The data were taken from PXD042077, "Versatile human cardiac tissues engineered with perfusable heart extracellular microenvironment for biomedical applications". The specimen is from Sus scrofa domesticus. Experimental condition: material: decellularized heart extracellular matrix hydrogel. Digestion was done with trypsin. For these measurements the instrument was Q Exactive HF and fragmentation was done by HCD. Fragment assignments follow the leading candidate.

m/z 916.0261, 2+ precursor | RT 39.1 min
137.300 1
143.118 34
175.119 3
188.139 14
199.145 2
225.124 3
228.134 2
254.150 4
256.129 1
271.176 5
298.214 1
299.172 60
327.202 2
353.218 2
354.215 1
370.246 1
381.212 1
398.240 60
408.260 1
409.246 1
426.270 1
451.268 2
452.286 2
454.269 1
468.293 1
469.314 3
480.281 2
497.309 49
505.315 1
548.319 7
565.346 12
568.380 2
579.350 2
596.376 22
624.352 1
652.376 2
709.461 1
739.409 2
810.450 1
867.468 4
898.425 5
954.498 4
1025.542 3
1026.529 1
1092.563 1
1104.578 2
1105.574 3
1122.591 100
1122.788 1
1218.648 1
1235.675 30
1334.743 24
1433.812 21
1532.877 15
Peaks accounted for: 175.119 -> y1 +R | 468.293 -> y4 +PPV | 565.346 -> y5 +P | 652.376 -> y6 +S | 739.409 -> y7 +S | 810.450 -> y8 +A | 867.468 -> y9 +G | 954.498 -> y10 +S | 1025.542 -> y11 +A | 1122.591 -> y12 +P | 1235.675 -> y13 +L | 1334.743 -> y14 +V | 1433.812 -> y15 +V | 1532.877 -> y16 +V | 299.172 -> b2 +(+57.02)-IQ | 398.240 -> b3 +V | 497.309 -> b4 +V | 596.376 -> b5 +V | 709.461 -> b6 +L | 354.215 -> y3-NH3 | 451.268 -> y4-NH3 | 548.319 -> y5-NH3 | 1104.578 -> y12-H2O | 1105.574 -> y12-NH3 | 1218.648 -> y13-NH3 | 381.212 -> b3-NH3 | 480.281 -> b4-NH3 | 579.350 -> b5-NH3 | 143.118 -> a1 | 271.176 -> a2 | 370.246 -> a3 | 469.314 -> a4 | 568.380 -> a5 | 199.145 -> internal VV | 228.134 -> internal QV | 256.129 -> internal PAS | 298.214 -> internal VVV | 327.202 -> internal QVV | 426.270 -> internal QVVV
Proposed sequence: (+57.02)-IQVVVLPASGASSPPPVR
Probability correct: 70%
Other contenders: something unlisted [30%]